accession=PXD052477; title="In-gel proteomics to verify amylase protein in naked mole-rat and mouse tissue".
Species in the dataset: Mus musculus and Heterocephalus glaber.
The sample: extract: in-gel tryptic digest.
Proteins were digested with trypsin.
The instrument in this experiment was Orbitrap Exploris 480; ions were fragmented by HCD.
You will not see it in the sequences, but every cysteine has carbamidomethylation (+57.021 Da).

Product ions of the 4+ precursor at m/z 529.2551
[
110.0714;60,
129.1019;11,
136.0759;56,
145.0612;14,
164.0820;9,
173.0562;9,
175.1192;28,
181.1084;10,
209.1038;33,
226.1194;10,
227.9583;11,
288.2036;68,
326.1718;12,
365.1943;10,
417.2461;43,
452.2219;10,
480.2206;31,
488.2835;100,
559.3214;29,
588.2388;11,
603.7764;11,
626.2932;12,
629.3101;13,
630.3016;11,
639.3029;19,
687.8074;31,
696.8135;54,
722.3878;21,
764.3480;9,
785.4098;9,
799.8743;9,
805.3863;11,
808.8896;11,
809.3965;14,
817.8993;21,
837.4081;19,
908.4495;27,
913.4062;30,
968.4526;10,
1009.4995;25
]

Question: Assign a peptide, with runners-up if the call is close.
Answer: N[Deamidated]GVAHPIDYHTADYAAEIR [98%]

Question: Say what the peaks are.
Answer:
m/z 175.12: y1 +R
m/z 288.20: y2 +I
m/z 417.25: y3 +E
m/z 488.28: y4 +A
m/z 559.32: y5 +A
m/z 722.39: y6 +Y
m/z 837.41: y7 +D
m/z 908.45: y8 +A
m/z 1009.50: y9 +T
m/z 817.90: y14 2+
m/z 173.06: b2 +N[Deamidated]G
m/z 480.22: b5 +VAH
m/z 805.39: b8 +PID
m/z 968.45: b9 +Y
m/z 603.78: b11 2+ +HT
m/z 639.30: b12 2+ +A
m/z 696.81: b13 2+ +D
m/z 808.89: y14-H2O 2+
m/z 630.30: b12-H2O 2+
m/z 687.81: b13-H2O 2+
m/z 145.06: a2
m/z 181.11: internal AH-CO
m/z 209.10: internal AH
m/z 326.17: internal PID
m/z 365.19: internal GVAH
m/z 626.29: internal PIDYH
m/z 110.07: H immonium
m/z 136.08: Y immonium
m/z 809.40: y14-H2O 2+ 13C

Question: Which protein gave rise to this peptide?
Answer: Synaptic vesicle membrane protein VAT-1 homolog (Vat1, A0AAX6RFJ1, Heterocephalus glaber), residues 228 to 246; the same sequence is also encoded elsewhere (other genes: 1).

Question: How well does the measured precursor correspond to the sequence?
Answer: The theoretical value, m/z 529.2539, yields a relative error of +2.3 ppm.

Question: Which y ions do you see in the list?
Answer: y1, y2, y3, y4, y5, y6, y7, y8, y9 and y14.